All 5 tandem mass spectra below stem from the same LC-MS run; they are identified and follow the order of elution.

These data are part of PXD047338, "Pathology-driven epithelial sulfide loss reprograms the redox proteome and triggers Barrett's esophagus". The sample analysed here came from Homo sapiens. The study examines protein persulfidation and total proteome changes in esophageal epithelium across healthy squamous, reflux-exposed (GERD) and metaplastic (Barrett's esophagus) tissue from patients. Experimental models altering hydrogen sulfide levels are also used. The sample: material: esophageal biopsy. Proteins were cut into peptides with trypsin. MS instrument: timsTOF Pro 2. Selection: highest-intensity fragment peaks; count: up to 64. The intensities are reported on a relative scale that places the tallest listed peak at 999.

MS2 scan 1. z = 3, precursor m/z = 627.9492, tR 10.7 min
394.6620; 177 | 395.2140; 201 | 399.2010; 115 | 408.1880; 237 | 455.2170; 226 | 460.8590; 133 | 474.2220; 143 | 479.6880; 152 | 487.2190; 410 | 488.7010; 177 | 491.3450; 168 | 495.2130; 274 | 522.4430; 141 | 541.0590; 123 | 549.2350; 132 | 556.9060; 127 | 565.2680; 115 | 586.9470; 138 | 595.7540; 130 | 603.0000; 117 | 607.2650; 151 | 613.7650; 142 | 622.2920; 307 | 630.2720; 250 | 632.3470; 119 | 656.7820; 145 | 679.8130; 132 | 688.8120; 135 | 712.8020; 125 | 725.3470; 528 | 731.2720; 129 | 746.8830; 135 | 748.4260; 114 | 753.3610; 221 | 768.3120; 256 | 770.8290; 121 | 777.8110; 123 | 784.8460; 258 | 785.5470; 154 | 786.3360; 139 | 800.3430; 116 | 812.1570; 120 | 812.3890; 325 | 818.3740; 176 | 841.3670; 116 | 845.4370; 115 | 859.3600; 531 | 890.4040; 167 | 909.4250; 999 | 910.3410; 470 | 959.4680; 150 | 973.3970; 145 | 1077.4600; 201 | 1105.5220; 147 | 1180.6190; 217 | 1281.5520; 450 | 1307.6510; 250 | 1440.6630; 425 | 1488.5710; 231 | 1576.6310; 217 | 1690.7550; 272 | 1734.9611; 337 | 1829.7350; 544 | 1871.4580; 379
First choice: GKENPDM(ox)ANPSAM(ox)STTAK
How sure: good
Alternatives: -
Peak labels:
394.6620; 177 (b7(2+)) | 395.2140; 201 (n/a) | 399.2010; 115 (n/a) | 408.1880; 237 (n/a) | 455.2170; 226 (y9(2+)) | 460.8590; 133 (n/a) | 474.2220; 143 (n/a) | 479.6880; 152 (n/a) | 487.2190; 410 (n/a) | 488.7010; 177 (n/a) | 491.3450; 168 (n/a) | 495.2130; 274 (n/a) | 522.4430; 141 (n/a) | 541.0590; 123 (n/a) | 549.2350; 132 (n/a) | 556.9060; 127 (n/a) | 565.2680; 115 (n/a) | 586.9470; 138 (n/a) | 595.7540; 130 (n/a) | 603.0000; 117 (n/a) | 607.2650; 151 (n/a) | 613.7650; 142 (n/a) | 622.2920; 307 (n/a) | 630.2720; 250 (n/a) | 632.3470; 119 (n/a) | 656.7820; 145 (n/a) | 679.8130; 132 (n/a) | 688.8120; 135 (n/a) | 712.8020; 125 (n/a) | 725.3470; 528 (y7) | 731.2720; 129 (n/a) | 746.8830; 135 (n/a) | 748.4260; 114 (n/a) | 753.3610; 221 (n/a) | 768.3120; 256 (n/a) | 770.8290; 121 (n/a) | 777.8110; 123 (n/a) | 784.8460; 258 (n/a) | 785.5470; 154 (n/a) | 786.3360; 139 (n/a) | 800.3430; 116 (n/a) | 812.1570; 120 (n/a) | 812.3890; 325 (y8) | 818.3740; 176 (n/a) | 841.3670; 116 (n/a) | 845.4370; 115 (n/a) | 859.3600; 531 (b8) | 890.4040; 167 (n/a) | 909.4250; 999 (y9) | 910.3410; 470 (n/a) | 959.4680; 150 (y10-64) | 973.3970; 145 (b9) | 1077.4600; 201 (y11-17) | 1105.5220; 147 (n/a) | 1180.6190; 217 (n/a) | 1281.5520; 450 (n/a) | 1307.6510; 250 (n/a) | 1440.6630; 425 (n/a) | 1488.5710; 231 (n/a) | 1576.6310; 217 (n/a) | 1690.7550; 272 (n/a) | 1734.9611; 337 (n/a) | 1829.7350; 544 (n/a) | 1871.4580; 379 (n/a)

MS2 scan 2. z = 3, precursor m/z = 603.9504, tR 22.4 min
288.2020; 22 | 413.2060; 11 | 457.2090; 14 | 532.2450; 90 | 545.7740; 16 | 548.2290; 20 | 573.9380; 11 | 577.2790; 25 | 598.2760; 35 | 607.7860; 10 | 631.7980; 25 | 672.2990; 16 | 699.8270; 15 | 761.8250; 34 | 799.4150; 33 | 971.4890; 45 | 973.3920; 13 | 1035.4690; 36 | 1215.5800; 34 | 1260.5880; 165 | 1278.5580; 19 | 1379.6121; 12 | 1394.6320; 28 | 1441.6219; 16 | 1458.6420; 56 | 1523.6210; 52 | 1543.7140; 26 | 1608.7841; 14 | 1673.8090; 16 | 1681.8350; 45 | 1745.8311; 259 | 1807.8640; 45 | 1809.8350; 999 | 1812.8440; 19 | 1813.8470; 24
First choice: HM(ox)KHPQGDM(ox)IAEDIR
How sure: good
Alternatives: -
Peak labels:
288.2020; 22 (y2) | 413.2060; 11 (n/a) | 457.2090; 14 (n/a) | 532.2450; 90 (b4-18) | 545.7740; 16 (n/a) | 548.2290; 20 (n/a) | 573.9380; 11 (n/a) | 577.2790; 25 (n/a) | 598.2760; 35 (p-17(3+)) | 607.7860; 10 (n/a) | 631.7980; 25 (n/a) | 672.2990; 16 (n/a) | 699.8270; 15 (n/a) | 761.8250; 34 (b13(2+)) | 799.4150; 33 (n/a) | 971.4890; 45 (n/a) | 973.3920; 13 (n/a) | 1035.4690; 36 (y9) | 1215.5800; 34 (n/a) | 1260.5880; 165 (y11) | 1278.5580; 19 (b11) | 1379.6121; 12 (y12-18) | 1394.6320; 28 (n/a) | 1441.6219; 16 (n/a) | 1458.6420; 56 (b13-64) | 1523.6210; 52 (n/a) | 1543.7140; 26 (n/a) | 1608.7841; 14 (y14-64) | 1673.8090; 16 (n/a) | 1681.8350; 45 (n/a) | 1745.8311; 259 (n/a) | 1807.8640; 45 (n/a) | 1809.8350; 999 (p) | 1812.8440; 19 (n/a) | 1813.8470; 24 (n/a)

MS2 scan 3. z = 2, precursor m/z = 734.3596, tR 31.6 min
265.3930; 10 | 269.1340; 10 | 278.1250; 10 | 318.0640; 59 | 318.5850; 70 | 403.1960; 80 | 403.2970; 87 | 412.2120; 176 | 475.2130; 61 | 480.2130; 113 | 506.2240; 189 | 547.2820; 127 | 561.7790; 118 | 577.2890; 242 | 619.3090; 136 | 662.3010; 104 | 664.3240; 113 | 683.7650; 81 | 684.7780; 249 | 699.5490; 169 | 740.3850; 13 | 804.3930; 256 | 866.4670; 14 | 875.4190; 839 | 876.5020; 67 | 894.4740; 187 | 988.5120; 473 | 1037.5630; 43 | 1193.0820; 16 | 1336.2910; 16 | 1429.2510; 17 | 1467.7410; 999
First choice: ASSAYLAAAEDKDR
How sure: good
Alternatives: -
Peak labels:
265.3930; 10 (n/a) | 269.1340; 10 (n/a) | 278.1250; 10 (n/a) | 318.0640; 59 (n/a) | 318.5850; 70 (n/a) | 403.1960; 80 (n/a) | 403.2970; 87 (n/a) | 412.2120; 176 (n/a) | 475.2130; 61 (n/a) | 480.2130; 113 (b5) | 506.2240; 189 (n/a) | 547.2820; 127 (n/a) | 561.7790; 118 (n/a) | 577.2890; 242 (n/a) | 619.3090; 136 (n/a) | 662.3010; 104 (y5) | 664.3240; 113 (b7) | 683.7650; 81 (n/a) | 684.7780; 249 (n/a) | 699.5490; 169 (n/a) | 740.3850; 13 (n/a) | 804.3930; 256 (y7) | 866.4670; 14 (n/a) | 875.4190; 839 (y8) | 876.5020; 67 (n/a) | 894.4740; 187 (n/a) | 988.5120; 473 (y9) | 1037.5630; 43 (n/a) | 1193.0820; 16 (n/a) | 1336.2910; 16 (n/a) | 1429.2510; 17 (n/a) | 1467.7410; 999 (n/a)

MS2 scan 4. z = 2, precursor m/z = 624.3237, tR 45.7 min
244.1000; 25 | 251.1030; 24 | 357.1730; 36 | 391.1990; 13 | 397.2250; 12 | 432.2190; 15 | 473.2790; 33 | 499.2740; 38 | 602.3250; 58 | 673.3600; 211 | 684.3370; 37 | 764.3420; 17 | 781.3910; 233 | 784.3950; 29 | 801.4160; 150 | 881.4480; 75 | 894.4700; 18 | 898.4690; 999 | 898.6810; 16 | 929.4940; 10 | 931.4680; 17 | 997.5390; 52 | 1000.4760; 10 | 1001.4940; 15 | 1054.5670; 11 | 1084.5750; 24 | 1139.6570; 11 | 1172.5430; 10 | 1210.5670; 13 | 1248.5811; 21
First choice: YSVPQAELQGR
How sure: firm
Alternatives: -
Peak labels:
244.1000; 25 (n/a) | 251.1030; 24 (b2) | 357.1730; 36 (n/a) | 391.1990; 13 (n/a) | 397.2250; 12 (n/a) | 432.2190; 15 (n/a) | 473.2790; 33 (y4) | 499.2740; 38 (y9(2+)) | 602.3250; 58 (y5) | 673.3600; 211 (y6) | 684.3370; 37 (n/a) | 764.3420; 17 (n/a) | 781.3910; 233 (n/a) | 784.3950; 29 (y7-17) | 801.4160; 150 (y7) | 881.4480; 75 (y8-17) | 894.4700; 18 (n/a) | 898.4690; 999 (y8) | 898.6810; 16 (n/a) | 929.4940; 10 (n/a) | 931.4680; 17 (n/a) | 997.5390; 52 (y9) | 1000.4760; 10 (n/a) | 1001.4940; 15 (n/a) | 1054.5670; 11 (n/a) | 1084.5750; 24 (y10) | 1139.6570; 11 (n/a) | 1172.5430; 10 (n/a) | 1210.5670; 13 (n/a) | 1248.5811; 21 (n/a)

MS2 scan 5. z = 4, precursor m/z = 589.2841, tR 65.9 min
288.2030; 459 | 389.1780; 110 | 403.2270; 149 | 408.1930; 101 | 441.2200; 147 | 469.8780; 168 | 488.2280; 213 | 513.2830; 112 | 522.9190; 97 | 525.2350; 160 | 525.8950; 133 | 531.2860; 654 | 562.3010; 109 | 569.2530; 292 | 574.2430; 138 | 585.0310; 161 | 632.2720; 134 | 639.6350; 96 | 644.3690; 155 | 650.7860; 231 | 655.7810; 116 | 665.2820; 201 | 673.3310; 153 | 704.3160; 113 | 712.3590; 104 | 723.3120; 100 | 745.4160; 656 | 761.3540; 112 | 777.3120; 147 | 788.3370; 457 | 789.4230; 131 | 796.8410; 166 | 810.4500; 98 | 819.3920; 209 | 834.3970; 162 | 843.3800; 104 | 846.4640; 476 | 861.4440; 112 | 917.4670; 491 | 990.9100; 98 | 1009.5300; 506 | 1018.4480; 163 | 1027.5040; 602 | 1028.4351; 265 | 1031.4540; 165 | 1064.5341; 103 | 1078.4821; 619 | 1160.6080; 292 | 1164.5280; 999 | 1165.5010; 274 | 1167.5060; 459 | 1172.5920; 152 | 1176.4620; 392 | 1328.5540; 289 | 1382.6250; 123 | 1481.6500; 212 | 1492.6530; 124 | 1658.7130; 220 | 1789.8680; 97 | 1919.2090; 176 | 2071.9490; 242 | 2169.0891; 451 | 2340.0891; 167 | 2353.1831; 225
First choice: QGPGPSRDYSHYYTTIQDLR
How sure: good
Alternatives: -
Peak labels:
288.2030; 459 (y2) | 389.1780; 110 (b8-18(2+)) | 403.2270; 149 (y3) | 408.1930; 101 (n/a) | 441.2200; 147 (n/a) | 469.8780; 168 (n/a) | 488.2280; 213 (n/a) | 513.2830; 112 (y4-18) | 522.9190; 97 (n/a) | 525.2350; 160 (n/a) | 525.8950; 133 (n/a) | 531.2860; 654 (y4) | 562.3010; 109 (n/a) | 569.2530; 292 (n/a) | 574.2430; 138 (n/a) | 585.0310; 161 (p-17(4+)) | 632.2720; 134 (n/a) | 639.6350; 96 (n/a) | 644.3690; 155 (y5) | 650.7860; 231 (n/a) | 655.7810; 116 (n/a) | 665.2820; 201 (n/a) | 673.3310; 153 (n/a) | 704.3160; 113 (n/a) | 712.3590; 104 (n/a) | 723.3120; 100 (n/a) | 745.4160; 656 (y6) | 761.3540; 112 (n/a) | 777.3120; 147 (n/a) | 788.3370; 457 (n/a) | 789.4230; 131 (n/a) | 796.8410; 166 (b14-17(2+)) | 810.4500; 98 (n/a) | 819.3920; 209 (n/a) | 834.3970; 162 (n/a) | 843.3800; 104 (n/a) | 846.4640; 476 (y7) | 861.4440; 112 (n/a) | 917.4670; 491 (n/a) | 990.9100; 98 (n/a) | 1009.5300; 506 (y8) | 1018.4480; 163 (n/a) | 1027.5040; 602 (n/a) | 1028.4351; 265 (b10-17) | 1031.4540; 165 (n/a) | 1064.5341; 103 (n/a) | 1078.4821; 619 (n/a) | 1160.6080; 292 (n/a) | 1164.5280; 999 (b11-18) | 1165.5010; 274 (b11-17) | 1167.5060; 459 (n/a) | 1172.5920; 152 (y9) | 1176.4620; 392 (n/a) | 1328.5540; 289 (b12-17) | 1382.6250; 123 (n/a) | 1481.6500; 212 (n/a) | 1492.6530; 124 (n/a) | 1658.7130; 220 (n/a) | 1789.8680; 97 (n/a) | 1919.2090; 176 (n/a) | 2071.9490; 242 (y17) | 2169.0891; 451 (n/a) | 2340.0891; 167 (n/a) | 2353.1831; 225 (n/a)